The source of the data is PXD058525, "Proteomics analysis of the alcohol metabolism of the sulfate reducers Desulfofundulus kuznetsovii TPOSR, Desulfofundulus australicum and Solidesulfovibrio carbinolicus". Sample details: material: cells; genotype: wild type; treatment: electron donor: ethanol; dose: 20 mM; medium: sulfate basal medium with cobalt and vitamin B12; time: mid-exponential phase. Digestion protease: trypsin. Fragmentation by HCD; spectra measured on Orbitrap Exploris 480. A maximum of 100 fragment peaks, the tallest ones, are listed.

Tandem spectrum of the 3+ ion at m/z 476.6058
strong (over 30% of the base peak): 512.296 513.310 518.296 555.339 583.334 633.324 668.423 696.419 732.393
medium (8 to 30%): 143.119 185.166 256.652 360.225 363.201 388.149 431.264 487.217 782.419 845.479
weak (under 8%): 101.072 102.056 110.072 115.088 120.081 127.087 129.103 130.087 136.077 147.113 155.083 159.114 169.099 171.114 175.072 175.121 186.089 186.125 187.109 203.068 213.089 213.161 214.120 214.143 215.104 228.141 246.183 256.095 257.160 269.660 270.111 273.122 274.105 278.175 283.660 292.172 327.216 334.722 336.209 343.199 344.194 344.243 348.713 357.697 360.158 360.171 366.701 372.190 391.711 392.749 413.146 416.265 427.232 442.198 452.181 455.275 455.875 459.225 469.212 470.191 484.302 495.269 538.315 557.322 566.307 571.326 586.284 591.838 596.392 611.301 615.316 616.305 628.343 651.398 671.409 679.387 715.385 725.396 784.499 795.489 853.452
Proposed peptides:
- RLGQGALVDSANVK (confidence 99%)
PTMs: none
Chemical formula: C60H106N20O20
Precursor mass error: +4.4 ppm
Explained intensity: 78%
Bond coverage: 11 of 13
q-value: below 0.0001
Fragment ions: 101.07 is imm Q | 127.09 is b2-NH3++ | 129.10 is y1-H2O | 130.09 is y1-NH3 | 143.12 is internal-LG-CO | 147.11 is y1 | 171.11 is internal-LG | 175.07 is internal-DS-CO | 185.17 is internal-LV-CO | 186.09 is internal-GQ | 186.13 is internal-NV-CO | 187.11 is internal-VD-CO | 203.07 is internal-DS | 213.16 is internal-LV | 214.12 is internal-NV | 215.10 is internal-VD | 228.14 is b4++ | 246.18 is y2 | 256.10 is internal-DSA-H2O | 256.65 is b5++ | 273.12 is internal-SAN | 274.11 is internal-DSA | 283.66 is b6-NH3++ | 292.17 is b6++ | 327.22 is b3 | 343.20 is y3-NH3 | 348.71 is b7++ | 357.70 is y7-H2O++ | 360.23 is y3 | 366.70 is y7++ | 372.19 is internal-SANV | 388.15 is internal-DSAN | 431.26 is y4 | 455.28 is b4 | 484.30 is a5 | 495.27 is b5-NH3 | 512.30 is b5 | 518.30 is y5 | 555.34 is a6 | 566.31 is b6-NH3 | 583.33 is b6 | 615.32 is y6-H2O | 633.32 is y6 | 668.42 is a7 | 679.39 is b7-NH3 | 696.42 is b7 | 732.39 is y7 | 795.49 is b8 | 845.48 is y8